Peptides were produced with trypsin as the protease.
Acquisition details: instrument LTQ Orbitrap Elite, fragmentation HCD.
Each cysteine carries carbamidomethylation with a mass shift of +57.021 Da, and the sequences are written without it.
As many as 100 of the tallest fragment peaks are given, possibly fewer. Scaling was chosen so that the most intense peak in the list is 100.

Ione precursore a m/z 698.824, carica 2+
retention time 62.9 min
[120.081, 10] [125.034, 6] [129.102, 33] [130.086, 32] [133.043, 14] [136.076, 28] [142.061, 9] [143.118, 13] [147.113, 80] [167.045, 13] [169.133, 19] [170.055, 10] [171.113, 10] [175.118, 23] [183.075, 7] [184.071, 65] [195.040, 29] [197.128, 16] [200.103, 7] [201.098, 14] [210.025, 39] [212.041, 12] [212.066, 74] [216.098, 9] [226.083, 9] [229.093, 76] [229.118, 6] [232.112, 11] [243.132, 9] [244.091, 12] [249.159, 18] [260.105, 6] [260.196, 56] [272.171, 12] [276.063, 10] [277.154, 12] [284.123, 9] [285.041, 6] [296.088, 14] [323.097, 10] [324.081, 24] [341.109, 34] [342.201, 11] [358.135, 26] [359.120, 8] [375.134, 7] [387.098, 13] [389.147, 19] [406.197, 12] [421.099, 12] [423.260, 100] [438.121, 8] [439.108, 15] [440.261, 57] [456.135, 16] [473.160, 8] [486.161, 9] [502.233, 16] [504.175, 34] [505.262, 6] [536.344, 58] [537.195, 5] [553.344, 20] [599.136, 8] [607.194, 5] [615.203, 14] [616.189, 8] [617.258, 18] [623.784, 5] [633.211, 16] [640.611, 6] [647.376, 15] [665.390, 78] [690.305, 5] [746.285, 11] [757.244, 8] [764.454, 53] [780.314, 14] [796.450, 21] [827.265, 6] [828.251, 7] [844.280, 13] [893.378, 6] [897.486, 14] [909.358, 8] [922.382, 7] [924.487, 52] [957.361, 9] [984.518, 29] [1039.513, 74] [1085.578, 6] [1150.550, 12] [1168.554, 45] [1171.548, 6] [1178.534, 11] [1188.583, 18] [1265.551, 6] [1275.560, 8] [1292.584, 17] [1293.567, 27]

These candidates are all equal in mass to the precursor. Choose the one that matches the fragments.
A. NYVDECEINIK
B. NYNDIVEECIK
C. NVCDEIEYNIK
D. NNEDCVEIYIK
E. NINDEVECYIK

Chosen: D (NNEDCVEIYIK). b and y ions with a match: 2 for A, 2 for B, 2 for C, 12 for D and 4 for E.

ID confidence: 0.99
Fragment matches:
m/z 423.260: y3
m/z 147.113: y1
m/z 665.390: y5
m/z 229.093: b2
m/z 212.066: b2-NH3
m/z 1039.513: y8
m/z 536.344: y4
m/z 260.196: y2
m/z 764.454: y6
m/z 924.487: y7
m/z 1168.554: y9
m/z 341.109: b3-NH3
m/z 504.175: int. EDCV
m/z 129.102: y1-H2O
m/z 130.086: y1-NH3
m/z 136.076: Y immonium
m/z 358.135: b3
m/z 389.147: int. CVE
m/z 249.159: int. IY-CO
m/z 456.135: b4-NH3
m/z 502.233: int. CVEI
m/z 647.376: y5-H2O
m/z 201.098: a2
m/z 133.043: C(cam) immonium
m/z 844.280: b7-NH3
m/z 277.154: int. IY
m/z 244.091: int. NE
m/z 1150.550: y9-H2O
m/z 406.197: int. EIY
m/z 232.112: int. CV-CO
m/z 342.201: int. VEI
m/z 276.063: int. DC
m/z 243.132: int. EI
m/z 226.083: int. NE-H2O
m/z 957.361: b8-NH3
m/z 216.098: int. NE-CO
m/z 473.160: b4
m/z 359.120: int. NED
m/z 375.134: int. DCV
m/z 505.262: int. VEIY
m/z 260.105: int. CV
m/z 229.118: int. VE
m/z 690.305: p-NH3^2+